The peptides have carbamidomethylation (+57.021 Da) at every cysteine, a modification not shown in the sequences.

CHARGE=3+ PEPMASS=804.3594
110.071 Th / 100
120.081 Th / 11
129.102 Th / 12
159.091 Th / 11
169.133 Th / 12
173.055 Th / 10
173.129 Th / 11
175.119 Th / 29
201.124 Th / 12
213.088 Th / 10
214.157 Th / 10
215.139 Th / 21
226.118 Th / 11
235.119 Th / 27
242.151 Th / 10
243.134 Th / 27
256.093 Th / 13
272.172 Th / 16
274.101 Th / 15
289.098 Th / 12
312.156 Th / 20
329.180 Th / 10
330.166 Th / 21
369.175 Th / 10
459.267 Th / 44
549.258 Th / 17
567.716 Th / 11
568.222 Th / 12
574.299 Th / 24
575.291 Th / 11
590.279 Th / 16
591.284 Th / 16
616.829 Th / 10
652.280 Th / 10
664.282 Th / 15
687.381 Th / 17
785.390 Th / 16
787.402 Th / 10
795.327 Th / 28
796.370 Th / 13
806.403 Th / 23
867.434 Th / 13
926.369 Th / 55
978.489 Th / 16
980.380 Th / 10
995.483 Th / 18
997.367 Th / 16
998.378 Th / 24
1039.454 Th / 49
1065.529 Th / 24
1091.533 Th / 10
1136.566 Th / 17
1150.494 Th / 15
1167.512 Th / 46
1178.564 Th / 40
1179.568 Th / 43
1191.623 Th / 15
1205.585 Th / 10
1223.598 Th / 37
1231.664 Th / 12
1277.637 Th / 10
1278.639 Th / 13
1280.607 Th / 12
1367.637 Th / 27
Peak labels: 175.119 (y1 +R), 459.267 (y5), 574.299 (y6 +N(deam)), 687.381 (y7 +L), 1091.533 (y10 +MCI), 1178.564 (y11 +S), 1277.637 (y12 +V), 235.119 (b2 +HP), 110.071 (H immonium), 159.091 (W immonium), 1179.568 (y11 isotope), 1278.639 (y12 isotope)
Peptide call: HPDEMSWNHVSMCILN(deam)GGGIR, 90%
Modified residues: deamidation on N16; Chemical formula: C101H155N31O32S3; Monoisotopic mass: 2410.0617 Da; Precursor error: -2.2 ppm; Intensity explained: 29%; Bond coverage: 8 of 20; Species: Bos taurus; Order taken from the database: H1-P2, D3-H9, M12-I14, G17-I20

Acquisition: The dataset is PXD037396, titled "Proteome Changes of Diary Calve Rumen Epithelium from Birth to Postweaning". The sample analysed here came from Bos taurus. Recorded for this sample: strain: Holstein; material: rumen epithelium. Digestion was done with trypsin. Acquisition: HCD on Q Exactive HF.